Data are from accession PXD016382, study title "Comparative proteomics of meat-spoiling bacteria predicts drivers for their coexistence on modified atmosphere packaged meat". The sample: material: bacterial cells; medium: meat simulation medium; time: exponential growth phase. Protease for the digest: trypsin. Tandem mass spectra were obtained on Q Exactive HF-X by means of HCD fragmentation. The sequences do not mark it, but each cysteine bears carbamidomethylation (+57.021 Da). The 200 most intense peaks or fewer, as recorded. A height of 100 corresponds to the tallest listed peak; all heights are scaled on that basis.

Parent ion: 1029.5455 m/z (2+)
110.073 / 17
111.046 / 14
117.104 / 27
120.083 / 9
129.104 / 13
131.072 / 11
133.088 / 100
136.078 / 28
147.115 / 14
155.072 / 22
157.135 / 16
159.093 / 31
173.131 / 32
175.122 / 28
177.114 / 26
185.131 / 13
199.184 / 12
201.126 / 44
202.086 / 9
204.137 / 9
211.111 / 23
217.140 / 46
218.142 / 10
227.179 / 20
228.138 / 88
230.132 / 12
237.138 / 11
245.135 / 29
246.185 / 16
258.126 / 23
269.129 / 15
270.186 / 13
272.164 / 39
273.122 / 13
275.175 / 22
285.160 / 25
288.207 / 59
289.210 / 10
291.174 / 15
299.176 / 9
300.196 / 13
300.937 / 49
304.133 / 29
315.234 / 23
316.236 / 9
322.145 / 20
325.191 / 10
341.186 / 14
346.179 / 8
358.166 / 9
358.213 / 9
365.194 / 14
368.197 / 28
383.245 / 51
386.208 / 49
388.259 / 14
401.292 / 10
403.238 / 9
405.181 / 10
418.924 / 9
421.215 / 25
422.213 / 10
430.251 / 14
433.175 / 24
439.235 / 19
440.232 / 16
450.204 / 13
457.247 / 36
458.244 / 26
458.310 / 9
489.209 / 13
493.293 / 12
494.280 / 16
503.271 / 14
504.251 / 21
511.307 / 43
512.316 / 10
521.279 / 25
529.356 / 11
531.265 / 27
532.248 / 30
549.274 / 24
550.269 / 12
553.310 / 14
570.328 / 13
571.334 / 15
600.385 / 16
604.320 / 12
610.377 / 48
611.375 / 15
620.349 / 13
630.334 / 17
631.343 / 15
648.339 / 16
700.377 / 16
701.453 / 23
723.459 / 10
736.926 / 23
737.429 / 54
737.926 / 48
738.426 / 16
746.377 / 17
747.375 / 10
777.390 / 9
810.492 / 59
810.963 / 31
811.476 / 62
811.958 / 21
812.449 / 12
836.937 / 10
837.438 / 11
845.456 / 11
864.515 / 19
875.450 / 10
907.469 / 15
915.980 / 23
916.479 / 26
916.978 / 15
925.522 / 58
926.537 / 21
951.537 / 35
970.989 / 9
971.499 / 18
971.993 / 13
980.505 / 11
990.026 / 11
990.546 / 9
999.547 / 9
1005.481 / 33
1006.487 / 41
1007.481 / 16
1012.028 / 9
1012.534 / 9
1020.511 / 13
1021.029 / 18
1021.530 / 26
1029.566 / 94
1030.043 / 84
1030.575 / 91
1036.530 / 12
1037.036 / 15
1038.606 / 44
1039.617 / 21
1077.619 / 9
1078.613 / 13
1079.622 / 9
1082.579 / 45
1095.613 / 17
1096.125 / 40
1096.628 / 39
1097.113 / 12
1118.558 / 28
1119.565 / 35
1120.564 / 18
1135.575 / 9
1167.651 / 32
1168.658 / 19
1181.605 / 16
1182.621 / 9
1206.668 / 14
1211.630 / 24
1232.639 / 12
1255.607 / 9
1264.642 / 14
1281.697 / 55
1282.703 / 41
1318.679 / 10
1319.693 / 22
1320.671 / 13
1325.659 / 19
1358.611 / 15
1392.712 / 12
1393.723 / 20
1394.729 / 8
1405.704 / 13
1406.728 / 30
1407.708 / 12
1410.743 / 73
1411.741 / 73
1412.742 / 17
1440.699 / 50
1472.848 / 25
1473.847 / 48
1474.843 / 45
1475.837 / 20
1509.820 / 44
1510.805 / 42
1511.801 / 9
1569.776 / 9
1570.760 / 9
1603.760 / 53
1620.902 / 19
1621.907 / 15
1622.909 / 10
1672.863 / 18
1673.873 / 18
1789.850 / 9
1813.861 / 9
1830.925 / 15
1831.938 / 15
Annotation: y1 +K = 147.115; y2 +V = 246.185; y3 +H = 383.245; y4 +Q = 511.307; y5 +V = 610.377; y6 +I = 723.459; y7 +S = 810.492; y8 +D = 925.522; y9 +I = 1038.606; y10 +E = 1167.651; y11 +N = 1281.697; y12 +E = 1410.743; y13 +V = 1509.820; y14 +Y = 1672.863; y14++ = 836.937; y16++ +GT = 915.980; b2 +VQ = 228.138; b3 +G = 285.160; b4 +T = 386.208; b5 +Y = 549.274; b6 +V = 648.339; b7 +E = 777.390; y1-H2O = 129.104; y4-H2O = 493.293; y4-NH3 = 494.280; y12-NH3 = 1393.723; y16-NH3++ = 907.469; y17-NH3++ = 971.499; b2-NH3 = 211.111; b4-H2O = 368.197; b5-H2O = 531.265; b5-NH3 = 532.248; b6-H2O = 630.334; a4 = 358.213; a5 = 521.279; a6 = 620.349; parent-NH3++ = 1021.029; int SIV = 300.196; int GTY-H2O = 304.133; int GTY = 322.145; int EID = 358.166; int GTYV = 421.215; int QGTY = 450.204; Imm-H = 110.073; Imm-Y = 136.078; y5 13C = 611.375; y14++ 13C = 837.438; y16++ 13C = 916.479; y16++ 13C2 = 916.978; y17-NH3++ 13C = 971.993; parent-NH3++ 13C = 1021.530; y9 13C = 1039.617; y10 13C = 1168.658; y11 13C = 1282.703; y12-NH3 13C = 1394.729; y12 13C = 1411.741; y12 13C2 = 1412.742; y14 13C = 1673.873
Putative IDs:
1. VQGTYVENEIDSIVQHVK (99%)
Modifications: none; Share of listed intensity explained: 34%; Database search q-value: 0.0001; Protein match: DNA translocase stage III sporulation protein (CKN69_08355, A0A7Z8CYU1); Residues: 790-807; Neutral mass: 2057.076 Da; Order not fixed by the main ion series: V1-Q2